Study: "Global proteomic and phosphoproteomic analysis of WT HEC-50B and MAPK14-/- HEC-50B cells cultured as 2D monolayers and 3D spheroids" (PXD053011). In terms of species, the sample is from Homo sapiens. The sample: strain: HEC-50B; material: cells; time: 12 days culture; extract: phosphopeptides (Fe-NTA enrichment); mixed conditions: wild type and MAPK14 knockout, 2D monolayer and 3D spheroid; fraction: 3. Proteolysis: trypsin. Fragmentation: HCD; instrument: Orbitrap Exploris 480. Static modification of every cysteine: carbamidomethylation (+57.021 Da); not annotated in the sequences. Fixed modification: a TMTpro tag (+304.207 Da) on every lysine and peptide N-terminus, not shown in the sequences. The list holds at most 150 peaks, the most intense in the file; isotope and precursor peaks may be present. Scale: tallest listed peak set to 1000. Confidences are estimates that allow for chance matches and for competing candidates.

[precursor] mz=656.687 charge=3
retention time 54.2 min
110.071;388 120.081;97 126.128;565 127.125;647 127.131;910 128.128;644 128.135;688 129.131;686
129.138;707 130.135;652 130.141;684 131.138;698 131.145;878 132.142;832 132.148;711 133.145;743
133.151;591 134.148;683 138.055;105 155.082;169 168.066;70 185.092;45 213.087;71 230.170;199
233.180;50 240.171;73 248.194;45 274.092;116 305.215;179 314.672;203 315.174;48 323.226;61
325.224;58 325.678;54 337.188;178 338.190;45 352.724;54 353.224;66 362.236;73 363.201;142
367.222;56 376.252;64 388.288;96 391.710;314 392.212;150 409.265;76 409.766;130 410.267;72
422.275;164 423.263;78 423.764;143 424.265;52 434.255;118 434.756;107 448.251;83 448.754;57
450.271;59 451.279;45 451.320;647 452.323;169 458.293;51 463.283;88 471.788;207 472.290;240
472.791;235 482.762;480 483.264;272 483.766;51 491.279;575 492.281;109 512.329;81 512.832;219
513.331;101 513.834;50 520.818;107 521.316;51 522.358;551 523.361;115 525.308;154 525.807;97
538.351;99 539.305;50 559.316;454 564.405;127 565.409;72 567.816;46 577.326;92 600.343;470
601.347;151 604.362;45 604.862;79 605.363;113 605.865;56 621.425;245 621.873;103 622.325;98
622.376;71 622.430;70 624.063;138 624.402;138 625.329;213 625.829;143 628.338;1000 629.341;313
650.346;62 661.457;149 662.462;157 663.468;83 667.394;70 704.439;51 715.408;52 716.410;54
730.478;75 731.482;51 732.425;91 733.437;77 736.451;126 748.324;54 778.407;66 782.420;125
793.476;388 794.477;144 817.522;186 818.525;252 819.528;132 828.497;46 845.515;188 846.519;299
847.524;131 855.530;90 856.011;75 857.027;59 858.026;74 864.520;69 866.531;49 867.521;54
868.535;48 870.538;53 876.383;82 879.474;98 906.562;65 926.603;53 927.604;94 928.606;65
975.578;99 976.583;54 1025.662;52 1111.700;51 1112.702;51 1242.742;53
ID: GEHPGLS[Phospho]IGDVAK
Confidence: very strong
PTMs: phosphorylation on S7 | Monoisotopic mass: 1967.0374 Da | Intensity explained: 68% | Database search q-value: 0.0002 | Precursor neutral mass: 1967.039 Da | Residues whose order the peaks leave open: none
Labelled peaks:
y(1) +K	451.320
y(2) +A	522.358
y(3) +V	621.425
y(4) +D	736.451
y(5) +G	793.476
y(6) +I	906.562
b(1) +G	362.236
b(2) +E	491.279
b(3) +H	628.338
b(3)^2+	314.672
b(4)^2+ +P	363.201
b(5) +G	782.420
b(5)^2+	391.710
b(6)^2+ +L	448.251
y(7)-98	975.578
y(10)-98	1242.742
y(10)-98^2+	621.873
b(7)-98^2+	482.762
b(8)-98^2+	539.305
b(9)-98^2+	567.816
b(10)-98^2+	625.329
a(2)	463.283
a(3)	600.343
internal PG	155.082
immonium H	110.071
whole tag	305.215
tag reporter	126.128
tag reporter	127.125
tag reporter	127.131
tag reporter	128.128
tag reporter	128.135
tag reporter	129.131
tag reporter	129.138
tag reporter	130.135
tag reporter	130.141
tag reporter	131.138
tag reporter	131.145
tag reporter	132.142
tag reporter	132.148
tag reporter	133.145
tag reporter	133.151
tag reporter	134.148
b(3)^2+ isotope	315.174
b(5)^2+ isotope	392.212
b(6)^2+ isotope	448.754
y(1) isotope	452.323
b(7)-98^2+ isotope	483.264
b(7)-98^2+ 2nd isotope	483.766
b(2) isotope	492.281
y(2) isotope	523.361
a(3) isotope	601.347
y(10)-98^2+ isotope	622.376
b(10)-98^2+ isotope	625.829
b(3) isotope	629.341
y(5) isotope	794.477
y(7)-98 isotope	976.583